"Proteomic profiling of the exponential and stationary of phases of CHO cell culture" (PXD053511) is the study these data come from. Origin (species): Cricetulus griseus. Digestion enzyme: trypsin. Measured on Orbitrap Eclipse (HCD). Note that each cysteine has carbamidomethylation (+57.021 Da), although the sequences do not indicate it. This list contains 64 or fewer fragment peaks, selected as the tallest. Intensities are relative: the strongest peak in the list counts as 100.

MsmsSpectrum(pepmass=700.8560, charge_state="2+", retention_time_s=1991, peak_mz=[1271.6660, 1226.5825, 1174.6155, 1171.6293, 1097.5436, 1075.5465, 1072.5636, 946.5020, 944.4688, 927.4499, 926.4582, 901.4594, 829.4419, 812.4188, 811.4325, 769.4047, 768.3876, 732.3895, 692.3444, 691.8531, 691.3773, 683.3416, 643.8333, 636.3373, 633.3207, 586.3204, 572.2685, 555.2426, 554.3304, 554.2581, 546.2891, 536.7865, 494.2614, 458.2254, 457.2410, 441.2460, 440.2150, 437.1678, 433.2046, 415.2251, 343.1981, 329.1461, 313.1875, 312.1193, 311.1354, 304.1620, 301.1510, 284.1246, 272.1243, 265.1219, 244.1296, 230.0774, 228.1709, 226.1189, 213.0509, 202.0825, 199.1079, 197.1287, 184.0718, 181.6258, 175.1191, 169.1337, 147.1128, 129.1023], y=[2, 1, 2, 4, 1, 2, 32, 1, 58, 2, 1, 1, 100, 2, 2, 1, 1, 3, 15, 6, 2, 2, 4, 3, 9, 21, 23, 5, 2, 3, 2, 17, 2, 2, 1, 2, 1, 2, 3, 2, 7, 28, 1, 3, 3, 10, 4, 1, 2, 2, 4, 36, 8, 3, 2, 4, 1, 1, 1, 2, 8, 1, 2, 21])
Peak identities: 175.1191 y1, 304.1620 y2, 433.2046 y3, 546.2891 y4, 633.3207 y5, 732.3895 y6, 829.4419 y7, 415.2251 y7 2+, 944.4688 y8, 1072.5636 y9, 536.7865 y9 2+, 1171.6293 y10, 586.3204 y10 2+, 643.8333 y11 2+, 230.0774 b2, 329.1461 b3, 457.2410 b4, 572.2685 b5, 768.3876 b7, 1097.5436 b10, 1226.5825 b11, 811.4325 y7-H2O, 812.4188 y7-NH3, 926.4582 y8-H2O, 927.4499 y8-NH3, 213.0509 b2-NH3, 311.1354 b3-H2O, 312.1193 b3-NH3, 440.2150 b4-NH3, 554.2581 b5-H2O, 555.2426 b5-NH3, 202.0825 a2, 301.1510 a3, 691.8531 prec-H2O 2+, 692.3444 prec-NH3 2+, 169.1337 internal PV-CO, 197.1287 internal PV, 228.1709 internal VK, 244.1296 internal KD, 343.1981 internal DVK, 458.2254 internal DVKD
Plausible peptides:
1. NDVKDPVSIEER: 0.99
Elemental formula: C58H97N17O23; Precursor mass error: +2.2 ppm; Intensity explained: 88%; Bond coverage: 11 of 11; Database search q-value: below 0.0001; Residues the ladder does not order: none